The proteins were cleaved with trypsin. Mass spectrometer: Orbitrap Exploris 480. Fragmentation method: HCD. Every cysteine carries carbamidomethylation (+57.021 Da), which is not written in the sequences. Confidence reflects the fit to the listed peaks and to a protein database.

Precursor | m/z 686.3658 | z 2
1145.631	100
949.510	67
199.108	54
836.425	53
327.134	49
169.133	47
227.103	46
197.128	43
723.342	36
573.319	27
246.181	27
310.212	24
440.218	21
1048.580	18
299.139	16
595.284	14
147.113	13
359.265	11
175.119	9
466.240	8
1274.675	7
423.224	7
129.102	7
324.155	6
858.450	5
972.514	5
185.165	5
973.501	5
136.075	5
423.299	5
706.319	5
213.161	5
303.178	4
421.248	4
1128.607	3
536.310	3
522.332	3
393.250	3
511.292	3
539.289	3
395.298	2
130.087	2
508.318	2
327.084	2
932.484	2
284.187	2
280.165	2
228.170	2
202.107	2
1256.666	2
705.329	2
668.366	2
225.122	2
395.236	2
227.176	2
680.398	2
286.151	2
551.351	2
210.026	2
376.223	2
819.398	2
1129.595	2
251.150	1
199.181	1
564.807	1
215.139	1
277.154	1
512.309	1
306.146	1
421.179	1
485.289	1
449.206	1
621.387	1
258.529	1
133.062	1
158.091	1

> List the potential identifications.
PEPVLLQEYQR
Assignment confidence: secure
Alternatives: none close

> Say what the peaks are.
imm(Y) (136.075); y1-NH3 (158.091); PV-CO internal (169.133); y1 (175.119); VL-CO internal (185.165); PV internal (197.128); a2 (199.108); LL-CO internal (199.181); VL internal (213.161); b2 (227.103); LL internal (227.176); y2-NH3 (286.151); y2 (303.178); b3-H2O (306.146); PVL internal (310.212); b3 (324.155); b4 (423.224); PVLL internal (423.299); y3 (466.240); b5 (536.310); PVLLQ internal (551.351); y9-NH3²⁺ (564.807); y9²⁺ (573.319); y4 (595.284); PVLLQE internal (680.398); y5-H2O (705.329); y5-NH3 (706.319); y5 (723.342); y6-NH3 (819.398); y6 (836.425); y7-NH3 (932.484); y7 (949.510); y8 (1048.580); y9-NH3 (1128.607); y9 (1145.631); y10-H2O (1256.666); y10 (1274.675)